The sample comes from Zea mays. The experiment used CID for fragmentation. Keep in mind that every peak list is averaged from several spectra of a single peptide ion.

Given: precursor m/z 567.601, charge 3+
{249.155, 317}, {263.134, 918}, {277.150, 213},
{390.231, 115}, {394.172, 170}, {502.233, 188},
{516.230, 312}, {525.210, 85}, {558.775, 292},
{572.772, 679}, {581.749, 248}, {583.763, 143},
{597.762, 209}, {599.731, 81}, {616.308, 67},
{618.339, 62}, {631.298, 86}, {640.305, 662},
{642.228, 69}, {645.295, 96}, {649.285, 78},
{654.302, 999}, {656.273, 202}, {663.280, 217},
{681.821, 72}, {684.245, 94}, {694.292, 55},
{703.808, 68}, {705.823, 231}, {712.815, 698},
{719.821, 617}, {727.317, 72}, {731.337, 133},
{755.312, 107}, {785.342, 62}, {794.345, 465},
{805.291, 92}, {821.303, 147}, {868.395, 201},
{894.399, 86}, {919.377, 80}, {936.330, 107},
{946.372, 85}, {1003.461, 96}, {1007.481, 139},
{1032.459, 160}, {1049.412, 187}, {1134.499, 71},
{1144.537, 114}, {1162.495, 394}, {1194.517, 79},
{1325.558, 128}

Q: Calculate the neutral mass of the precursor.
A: In daltons, 1699.781, from (m/z − 1.00728) × 3.

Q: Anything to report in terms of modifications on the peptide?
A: None.

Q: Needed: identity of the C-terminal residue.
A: F (phenylalanine).

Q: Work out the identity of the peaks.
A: b(10)++ = 654.302 | y(2) = 263.134 | y(11)++ = 712.815 | b(9)++ = 572.772 | b(11)++ = 719.821 | y(12)++ = 794.345 | a(2) = 249.155 | b(2) = 277.150 | y(10)++ = 656.273 | y(3) = 394.172 | b(8) = 1007.481 | b(3) = 390.231 | b(9) = 1144.537 | b(10)-H2O++ = 645.295 | y(7) = 946.372 | y(9)++ = 599.731 | y(11)-H2O++ = 703.808 | y(12)-H2O++ = 785.342 | b(5) = 618.339 | y(5) = 694.292

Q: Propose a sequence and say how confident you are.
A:
- LYILDHHDHYMPF - firm

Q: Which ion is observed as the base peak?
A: The peak at m/z 654.302 is assigned to b(10)++, which represents the first 10 residues (LYILDHHDHY), charge 2+.